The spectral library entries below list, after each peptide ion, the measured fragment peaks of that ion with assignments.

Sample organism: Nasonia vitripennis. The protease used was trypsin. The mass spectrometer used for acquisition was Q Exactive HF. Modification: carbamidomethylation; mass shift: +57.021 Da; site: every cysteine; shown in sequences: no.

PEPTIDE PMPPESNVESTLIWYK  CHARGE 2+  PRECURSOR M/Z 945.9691
(130.086 3%) <y(1)-NH3>,
(136.076 6%) <Y immonium>,
(147.113 6%) <y(1)>,
(153.102 7%),
(159.091 10%) <W immonium>,
(175.119 3%),
(185.165 2%),
(201.105 9%) <a(2)>,
(213.159 2%),
(227.102 2%) <internal-PE>,
(229.099 9%) <b(2)>,
(245.132 2%),
(292.164 2%) <y(2)-H2O>,
(300.154 2%),
(310.176 14%) <y(2)>,
(322.154 2%) <internal-WY-CO>,
(324.155 4%) <internal-PPE>,
(334.140 2%),
(350.148 1%) <internal-WY>,
(411.188 1%) <internal-PPES>,
(462.206 1%),
(496.256 15%) <y(3)>,
(518.752 2%),
(525.224 2%),
(527.756 2%),
(584.300 2%),
(609.338 3%) <y(4)>,
(624.297 4%) <internal-PPESNV>,
(638.242 1%),
(677.335 3%),
(699.329 5%),
(706.436 2%),
(737.308 1%),
(753.340 4%),
(783.395 6%) <y(13)²⁺>,
(822.917 2%) <y(14)-H2O²⁺>,
(823.428 2%),
(831.448 2%),
(831.921 100%) <y(14)²⁺>,
(840.370 1%),
(897.437 1%) <y(15)²⁺>,
(910.505 3%) <y(7)>,
(923.410 2%),
(928.493 1%),
(933.429 2%),
(941.424 3%),
(1036.486 2%),
(1039.546 5%) <y(8)>,
(1054.502 7%),
(1070.537 2%),
(1104.511 2%),
(1138.615 2%) <y(9)>,
(1139.604 2%),
(1149.571 2%),
(1150.563 2%),
(1167.587 14%),
(1169.570 2%),
(1252.660 1%) <y(10)>,
(1339.689 4%) <y(11)>,
(1353.667 3%),
(1395.679 1%) <b(13)>,
(1468.731 2%) <y(12)>,
(1565.786 7%) <y(13)>,
(1662.835 5%) <y(14)>
Conf.: very strong, 99%